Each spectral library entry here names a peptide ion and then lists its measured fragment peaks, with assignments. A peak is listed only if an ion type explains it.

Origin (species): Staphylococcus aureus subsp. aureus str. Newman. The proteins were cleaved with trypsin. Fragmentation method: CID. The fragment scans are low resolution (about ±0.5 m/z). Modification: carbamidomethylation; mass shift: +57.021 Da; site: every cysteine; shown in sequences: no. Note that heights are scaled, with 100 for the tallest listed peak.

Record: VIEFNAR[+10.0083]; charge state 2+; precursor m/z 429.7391
185.13 25 y1+ or a2+
213.08 17 b2+
342.21 4 b3+
370.12 3 y3+
380.24 4 y6++
420.69 90 prec-H2O++
517.27 14 y4+
646.35 100 y5+
647.16 2 y5+ M+1
674.38 5 b6+
759.50 3 y6+
Confidence in the match: 0.95

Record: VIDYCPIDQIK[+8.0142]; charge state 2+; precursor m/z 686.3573
328.31 18 b3+
441.28 9 y7++
463.29 10 a4+
491.31 8 b4+
511.37 13 y4+
580.33 11 y9++
623.43 6 a5+
636.79 16 y10++
651.35 28 b5+
677.52 11 prec-H2O++
721.51 100 y6+
722.54 4 y6+ M+1
861.60 9 b7+
881.53 69 y7+
976.49 6 b8+
1044.68 31 y8+
1104.63 4 b9+
1159.66 94 y9+
1217.60 12 b10+
Confidence in the match: 0.99

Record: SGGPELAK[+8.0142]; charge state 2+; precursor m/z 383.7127
117.08 5 a2+
145.09 24 b2+
155.13 9 y1+
202.07 12 b3+
226.24 12 y2+
283.20 12 y5++
299.17 7 b4+
311.69 48 y6++
339.32 17 y3+
374.72 99 prec-H2O++
410.31 3 b5-H2O+
428.32 8 b5+
523.32 6 b6-H2O+
541.39 10 b6+
565.41 50 y5+
594.40 10 b7-H2O+
612.36 17 b7+
622.47 100 y6+
679.50 26 y7+
Confidence in the match: 0.99

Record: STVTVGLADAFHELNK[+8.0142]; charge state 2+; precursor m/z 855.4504
371.16 8 b4-H2O+
382.22 5 y3+
389.24 3 b4+
470.22 7 b5-H2O+
493.40 3 y4-H2O+
511.31 8 y4+
611.84 9 y11++
640.32 7 b7-H2O+
648.40 13 y5+
661.33 12 y12++
761.43 11 y14++
795.43 12 y6+
866.53 14 y7+
981.50 33 y8+
982.60 3 y8+ M+1
1044.54 3 b11-H2O+
1052.59 56 y9+
1053.51 6 y9+ M+1
1165.66 23 y10+
1199.65 9 b12+
1204.76 4 y11-H2O+
1205.71 5 y11-NH3+
1222.68 100 y11+
1223.75 10 y11+ M+1
1321.70 15 y12+
1328.77 8 b13+
1422.75 8 y13+
1441.82 10 b14+
1555.80 7 b15+
Confidence in the match: 0.99

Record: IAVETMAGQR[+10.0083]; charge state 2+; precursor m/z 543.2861
185.12 11 y1+ or b2+
284.19 7 b3+
313.27 3 y2+
370.28 23 y3+
371.37 4 y3+ M+1
385.38 7 a4+
413.30 15 b4+
441.29 34 y4+
451.38 42 y8++
496.36 7 b5-H2O+
514.42 9 b5+
515.35 4 b5+ M+1
534.62 100 prec-H2O++
572.41 21 y5+
573.47 5 y5+ M+1
627.41 9 b6-H2O+
645.43 11 b6+
673.43 53 y6+
698.52 6 b7-H2O+
716.39 11 b7+
717.56 4 b7+ M+1
784.51 4 y7-H2O+
802.52 43 y7+
803.58 12 y7+ M+1
901.55 37 y8+
902.57 16 y8+ M+1
Confidence in the match: 0.99